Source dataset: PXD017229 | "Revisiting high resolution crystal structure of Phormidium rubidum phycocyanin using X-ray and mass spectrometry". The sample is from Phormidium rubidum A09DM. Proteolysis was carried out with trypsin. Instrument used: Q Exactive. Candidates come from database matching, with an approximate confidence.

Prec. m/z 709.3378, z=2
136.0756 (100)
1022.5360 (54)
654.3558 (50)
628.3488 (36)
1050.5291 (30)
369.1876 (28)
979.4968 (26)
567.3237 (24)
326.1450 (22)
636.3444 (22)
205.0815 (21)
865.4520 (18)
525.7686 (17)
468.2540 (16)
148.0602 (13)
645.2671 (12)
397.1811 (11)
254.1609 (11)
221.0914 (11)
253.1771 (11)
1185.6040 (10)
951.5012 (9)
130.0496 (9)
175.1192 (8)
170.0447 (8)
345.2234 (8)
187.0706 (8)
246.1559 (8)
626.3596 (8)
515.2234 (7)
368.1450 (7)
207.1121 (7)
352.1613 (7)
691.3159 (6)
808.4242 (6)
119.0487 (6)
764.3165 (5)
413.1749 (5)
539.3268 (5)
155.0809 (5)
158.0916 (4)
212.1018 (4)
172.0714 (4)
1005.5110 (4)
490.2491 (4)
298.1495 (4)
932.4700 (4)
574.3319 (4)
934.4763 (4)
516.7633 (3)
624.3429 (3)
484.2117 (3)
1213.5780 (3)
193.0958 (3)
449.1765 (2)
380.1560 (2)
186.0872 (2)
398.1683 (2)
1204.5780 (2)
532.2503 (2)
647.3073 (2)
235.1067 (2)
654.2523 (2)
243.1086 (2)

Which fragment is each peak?
148.0602 is y1 +E | 205.0815 is y2 +G | 368.1450 is y3 +Y | 764.3165 is y8 | 254.1609 is b2 +RP | 369.1876 is b3 +D | 468.2540 is b4 +V | 567.3237 is b5 +V | 654.3558 is b6 +S | 808.4242 is b8 +PG | 865.4520 is b9 +G | 979.4968 is b10 +N | 490.2491 is b10(2+) | 1050.5291 is b11 +A | 525.7686 is b11(2+) | 130.0496 is y1-H2O | 187.0706 is y2-H2O | 352.1613 is b3-NH3 | 636.3444 is b6-H2O | 516.7633 is b11-H2O(2+) | 539.3268 is a5 | 626.3596 is a6 | 951.5012 is a10 | 1022.5360 is a11 | 155.0809 is internal PG | 158.0916 is internal NA-CO | 172.0714 is internal GN | 186.0872 is internal NA | 193.0958 is internal YG-CO | 207.1121 is internal AY-CO | 212.1018 is internal PGG | 221.0914 is internal YG | 235.1067 is internal AY | 243.1086 is internal GNA | 326.1450 is internal PGGN | 397.1811 is internal PGGNA | 136.0756 is Imm-Y

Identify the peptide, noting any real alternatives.
RPDVVSPGGNAYGE
ID confidence: 99%

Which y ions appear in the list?
y1, y2, y3 and y8.

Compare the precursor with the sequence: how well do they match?
Referenced to the computed m/z of 709.3390, the error is -1.6 ppm.

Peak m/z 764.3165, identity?
The ion at m/z 764.3165 is y8, corresponding to the last 8 residues (PGGNAYGE), charge 1+.